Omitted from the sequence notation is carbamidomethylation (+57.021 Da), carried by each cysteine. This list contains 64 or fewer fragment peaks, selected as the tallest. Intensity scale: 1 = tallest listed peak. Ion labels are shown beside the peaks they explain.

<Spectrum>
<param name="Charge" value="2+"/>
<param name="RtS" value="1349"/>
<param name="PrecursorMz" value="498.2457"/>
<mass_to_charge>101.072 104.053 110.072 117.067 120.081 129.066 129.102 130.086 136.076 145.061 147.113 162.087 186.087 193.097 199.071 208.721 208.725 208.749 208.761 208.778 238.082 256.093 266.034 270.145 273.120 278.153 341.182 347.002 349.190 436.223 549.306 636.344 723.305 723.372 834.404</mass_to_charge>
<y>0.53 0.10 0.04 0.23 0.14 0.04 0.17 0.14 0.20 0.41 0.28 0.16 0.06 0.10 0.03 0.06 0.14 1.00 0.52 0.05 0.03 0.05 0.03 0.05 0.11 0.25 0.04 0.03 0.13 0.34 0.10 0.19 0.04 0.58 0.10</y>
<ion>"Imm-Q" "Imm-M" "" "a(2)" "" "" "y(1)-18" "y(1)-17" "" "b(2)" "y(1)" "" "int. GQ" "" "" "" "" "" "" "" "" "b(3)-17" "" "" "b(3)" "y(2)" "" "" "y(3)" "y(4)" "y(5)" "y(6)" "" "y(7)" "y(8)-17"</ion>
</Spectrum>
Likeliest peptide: SGQSSLSAMK
P(correct): 99%
Modifications: none
Elemental formula: C39H70N12O16S
Theoretical neutral mass: 994.4753 Da
Error: +1.5 ppm
Matched intensity: 58%
Bond coverage: 8 of 9
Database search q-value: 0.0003
Precursor neutral mass: 994.477 Da
Order not fixed by the main ion series: S1-G2

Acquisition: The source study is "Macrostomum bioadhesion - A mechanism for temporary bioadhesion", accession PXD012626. Sample: Macrostomum lignano. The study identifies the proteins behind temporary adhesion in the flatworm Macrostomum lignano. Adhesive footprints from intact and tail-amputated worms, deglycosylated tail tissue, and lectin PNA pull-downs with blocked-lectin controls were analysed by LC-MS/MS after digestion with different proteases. Conditions of this sample: strain: DV1; material: tail tissue; extract: deglycosylated. Proteolytic enzyme: trypsin. The mass spectrometer used was Q Exactive, with HCD as the fragmentation method.